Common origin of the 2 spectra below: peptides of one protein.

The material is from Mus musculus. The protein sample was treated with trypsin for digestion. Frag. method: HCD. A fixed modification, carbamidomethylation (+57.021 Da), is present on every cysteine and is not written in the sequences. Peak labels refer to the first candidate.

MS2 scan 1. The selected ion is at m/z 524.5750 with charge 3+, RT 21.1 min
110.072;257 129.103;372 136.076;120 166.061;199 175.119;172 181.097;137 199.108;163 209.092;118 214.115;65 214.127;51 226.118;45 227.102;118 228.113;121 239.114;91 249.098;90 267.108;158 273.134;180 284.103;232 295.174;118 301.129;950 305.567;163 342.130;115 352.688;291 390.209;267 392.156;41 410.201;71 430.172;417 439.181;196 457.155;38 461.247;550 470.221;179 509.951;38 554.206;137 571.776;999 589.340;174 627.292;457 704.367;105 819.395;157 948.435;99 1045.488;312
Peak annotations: 110.07 imm H | 136.08 imm Y | 175.12 y1 | 199.11 int EP-CO | 209.09 int EP-H2O | 227.10 int EP | 239.11 int HE-CO | 249.10 int HE-H2O | 267.11 int HE | 273.13 a2 | 295.17 y5(2+) | 301.13 b2 | 342.13 int PED | 352.69 y6(2+) | 390.21 y3 | 410.20 y7(2+) | 430.17 b3 | 439.18 int PPED | 457.16 int PEDD | 461.25 y4 | 470.22 y12(3+) | 554.21 int PPEDD | 571.78 y10(2+) | 589.34 y5 | 627.29 y11-H2O(2+) | 704.37 y6 | 819.40 y7 | 948.44 y8 | 1045.49 y9
Likeliest peptide: YHEPPEDDKASQR
Reliability: confident

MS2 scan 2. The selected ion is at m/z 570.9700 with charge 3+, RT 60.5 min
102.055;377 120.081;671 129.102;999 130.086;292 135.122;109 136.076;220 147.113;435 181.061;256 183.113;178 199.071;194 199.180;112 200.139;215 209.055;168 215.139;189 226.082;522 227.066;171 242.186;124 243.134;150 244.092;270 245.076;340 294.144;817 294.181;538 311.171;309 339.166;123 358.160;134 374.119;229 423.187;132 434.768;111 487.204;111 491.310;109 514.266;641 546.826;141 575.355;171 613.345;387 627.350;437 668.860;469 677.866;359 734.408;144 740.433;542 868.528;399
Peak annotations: 102.06 a1 | 120.08 imm F | 129.10 y1-H2O | 130.09 y1-NH3 | 136.08 imm Y | 147.11 y1 | 215.14 int IE-CO | 226.08 b2-H2O | 227.07 b2-NH3 | 242.19 int IK | 243.13 int IE | 244.09 b2 | 245.08 int ED | 294.18 y2 | 339.17 b3-H2O | 358.16 int IED | 374.12 int EDE | 434.77 y7(2+) | 487.20 int IEDE | 491.31 y8(2+) | 514.27 y4 | 546.83 y9-H2O(2+) | 613.35 y10(2+) | 627.35 y5 | 668.86 y11-H2O(2+) | 677.87 y11(2+) | 734.41 y12(2+) | 740.43 y6 | 868.53 y7
Likeliest peptide: ENIEDEIKLIGYFK
Reliability: confident

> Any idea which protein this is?
Calsequestrin-1 (Casq1, O09165).

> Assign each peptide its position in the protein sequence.
YHEPPEDDKASQR (71-83), ENIEDEIKLIGYFK (174-187).

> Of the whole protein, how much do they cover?
7%, that is 27 of 405 residues.